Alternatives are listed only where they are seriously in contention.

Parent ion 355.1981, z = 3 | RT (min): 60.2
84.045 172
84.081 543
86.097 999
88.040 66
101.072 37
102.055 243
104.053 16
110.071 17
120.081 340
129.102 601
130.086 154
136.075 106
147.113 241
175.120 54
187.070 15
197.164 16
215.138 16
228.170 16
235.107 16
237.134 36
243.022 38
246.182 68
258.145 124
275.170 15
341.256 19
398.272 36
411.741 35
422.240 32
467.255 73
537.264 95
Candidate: KVLGEDFQK - firm
Modified residues: none; Molecular formula: C48H78N12O15; Theoretical neutral mass: 1062.5710 Da; Precursor mass error: +1.4 ppm; Intensity explained: 88%; Bond coverage: 7 of 8; Protein's organism: Pseudomonas putida; Measured neutral mass: 1062.572 Da
Fragment assignments: y1 = 147.113, y2 = 275.170, y3 = 422.240, y4 = 537.264, b2 = 228.170, b3 = 341.256, b4 = 398.272, y1-H2O = 129.102, y1-NH3 = 130.086, y2-NH3 = 258.145, int GE = 187.070, imm E-H2O = 84.045, imm K-NH3 = 84.081, imm L/I = 86.097, imm D = 88.040, imm Q = 101.072, imm E = 102.055, imm F = 120.081

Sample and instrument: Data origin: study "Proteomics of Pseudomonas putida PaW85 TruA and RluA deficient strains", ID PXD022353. Derived from Pseudomonas putida KT2440. Sample conditions: strain: PaW85 (KT2440 isogenic); material: whole cells; genotype: wild type; medium: M9 glucose + casamino acids; time: mid-log phase. Digestion was done with trypsin. MS/MS acquired on LTQ Orbitrap XL.